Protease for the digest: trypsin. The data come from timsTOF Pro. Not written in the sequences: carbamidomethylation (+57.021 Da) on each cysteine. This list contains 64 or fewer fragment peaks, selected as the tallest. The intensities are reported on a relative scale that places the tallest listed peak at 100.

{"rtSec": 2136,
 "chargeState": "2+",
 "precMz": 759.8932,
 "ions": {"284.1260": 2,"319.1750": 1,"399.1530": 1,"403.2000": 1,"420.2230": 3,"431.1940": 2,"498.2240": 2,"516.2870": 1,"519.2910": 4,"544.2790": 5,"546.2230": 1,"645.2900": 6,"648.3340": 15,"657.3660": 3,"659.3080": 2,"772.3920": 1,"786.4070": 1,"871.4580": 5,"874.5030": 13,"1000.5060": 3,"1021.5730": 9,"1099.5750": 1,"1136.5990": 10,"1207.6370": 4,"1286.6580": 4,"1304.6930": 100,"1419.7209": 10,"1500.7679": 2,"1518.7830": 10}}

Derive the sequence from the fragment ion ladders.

Neutral precursor mass: 1517.772 Da, from m/z 759.8932 at charge 2+.

y series from the C-terminal end, starting value H2O + H+ (19.018):
y? 319.1750: +300.1572 = residues not identified by this step
y? 420.2230: +101.0480 = T
y? 519.2910: +99.0680 = V
y? 648.3340: +129.0430 = E
y? 874.5030: +226.1690 = perhaps L/I + L/I
y? 1021.5730: +147.0700 = F
y? 1136.5990: +115.0260 = D
y? 1207.6370: +71.0380 = A
y? 1304.6930: +97.0560 = P
y? 1419.7209: +115.0279 = D
Intact peptide (MH+) less the final y ion: 99.06 = V

b ladder as read from the N-terminus, with a proton (1.007) as the base:
b? 498.2240: +497.2167 = residues not identified by this step
b? 645.2900: +147.0660 = F
b? 871.4580: +226.1680 = perhaps L/I + L/I
b? 1000.5060: +129.0480 = E
b? 1099.5750: +99.0690 = V

These steps get as far as VDPADF[gap 226.1680]EVT[gap 300.1572], leaving the gaps open.

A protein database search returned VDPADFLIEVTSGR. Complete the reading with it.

LI weighs 226.168, for the gap of 226.1680.
SGR weighs 300.155, for the gap of 300.1572.
The peptide's calculated mass is 1517.773 Da.

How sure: confident, 99%
Assignments:
- 1304.6930: y12
- 648.3340: y6
- 874.5030: y8
- 1419.7209: y13
- 1518.7830: parent
- 1136.5990: y10
- 1021.5730: y9
- 645.2900: b6
- 871.4580: b8
- 544.2790: int(PADFL)
- 1207.6370: y11
- 519.2910: y5
- 420.2230: y4
- 657.3660: int(PADFLI)
- 1000.5060: b9
- 284.1260: int(DPA)
- 431.1940: int(PADF)
- 498.2240: b5
- 319.1750: y3
- 1099.5750: b10
- 403.2000: y4-NH3
- 399.1530: int(DPAD)